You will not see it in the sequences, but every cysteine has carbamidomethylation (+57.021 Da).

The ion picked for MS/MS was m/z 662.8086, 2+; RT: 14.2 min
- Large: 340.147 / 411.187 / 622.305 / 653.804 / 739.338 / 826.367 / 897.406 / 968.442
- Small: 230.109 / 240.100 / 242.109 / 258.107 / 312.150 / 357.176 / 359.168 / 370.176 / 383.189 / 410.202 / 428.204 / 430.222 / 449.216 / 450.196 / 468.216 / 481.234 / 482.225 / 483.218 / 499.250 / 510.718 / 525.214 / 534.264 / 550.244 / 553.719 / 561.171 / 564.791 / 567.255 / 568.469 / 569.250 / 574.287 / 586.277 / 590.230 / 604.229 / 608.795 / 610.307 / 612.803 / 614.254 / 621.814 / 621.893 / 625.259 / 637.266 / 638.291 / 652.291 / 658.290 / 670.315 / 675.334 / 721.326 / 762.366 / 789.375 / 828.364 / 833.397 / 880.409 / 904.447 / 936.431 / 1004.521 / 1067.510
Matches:
* QEVAASTAGM(+15.99)STR [very strong]
Theoretical neutral mass: 1323.6089 Da; Intensity explained: 64%; Bonds covered: 7 of 12; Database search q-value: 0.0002; Taxon: Mycobacterium phage; Measured neutral mass: 1323.603 Da
Matched peaks:
240.100: b2-H2O+
258.107: b2+
340.147: b3-NH3+
357.176: b3+
370.176: y7++
410.202: b4-H2O+
411.187: b4-NH3+
481.234: b5-H2O+
482.225: b5-NH3+
499.250: b5+
534.264: y11++
567.255: y5+
569.250: b6-NH3+
586.277: b6+
638.291: y6+
653.804: p-H2O++
721.326: y7-H2O+
739.338: y7+
826.367: y8+
897.406: y9+
904.447: y10-CH4SO+
968.442: y10+
1067.510: y11+

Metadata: The analysed material came from Mycobacterium phage Bxb1. Proteins were subjected to digestion with trypsin. Instrument = timsTOF Pro 2.